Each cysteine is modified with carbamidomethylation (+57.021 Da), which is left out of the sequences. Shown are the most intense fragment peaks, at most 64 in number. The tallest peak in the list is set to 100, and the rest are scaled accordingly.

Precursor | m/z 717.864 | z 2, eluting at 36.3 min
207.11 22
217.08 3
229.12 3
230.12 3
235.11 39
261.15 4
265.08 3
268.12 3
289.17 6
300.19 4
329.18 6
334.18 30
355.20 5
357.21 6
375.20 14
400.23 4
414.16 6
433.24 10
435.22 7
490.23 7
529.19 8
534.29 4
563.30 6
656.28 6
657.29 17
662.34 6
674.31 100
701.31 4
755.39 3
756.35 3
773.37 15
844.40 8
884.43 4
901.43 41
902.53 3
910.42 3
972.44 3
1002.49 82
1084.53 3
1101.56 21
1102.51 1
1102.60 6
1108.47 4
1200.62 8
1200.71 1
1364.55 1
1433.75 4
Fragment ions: y2 +NK = 261.15; y3 +N = 375.20; y4 +D = 490.23; y6 +PS = 674.31; y7 +V = 773.37; y8 +A = 844.40; y9 +G = 901.43; y10 +T = 1002.49; y11 +V = 1101.56; y12 +V = 1200.62; b2 +AY = 235.11; b3 +V = 334.18; b4 +V = 433.24; b5 +T = 534.29; b7 +GA = 662.34; y6-NH3 = 657.29; y7-NH3 = 756.35; y11-NH3 = 1084.53; a2 = 207.11; int VTGA = 329.18; int VVTG = 357.21; int PSDN = 414.16
Best hit: AYVVTGAVPSDNNK
Confidence in the match: 0.99
Mods: none | Calculated mass: 1433.7151 Da | Matched intensity: 82% | Bonds covered: 10 of 13 | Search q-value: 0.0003 | Protein: Endonuclease domain-containing 1 protein-like (A0A8K9WTC6) | Taxon: Oncorhynchus mykiss | Neutral mass: 1433.713 Da | Order not fixed by the main ion series: A1-Y2, P9-S10, N13-K14

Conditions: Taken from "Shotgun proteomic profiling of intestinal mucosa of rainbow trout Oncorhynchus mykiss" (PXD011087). This one is from Oncorhynchus mykiss. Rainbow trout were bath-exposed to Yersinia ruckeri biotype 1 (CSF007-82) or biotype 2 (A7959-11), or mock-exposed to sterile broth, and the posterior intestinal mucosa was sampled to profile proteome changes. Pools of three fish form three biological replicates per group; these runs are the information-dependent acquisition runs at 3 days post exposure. Digestion: trypsin. Analysis was carried out on TripleTOF 5600.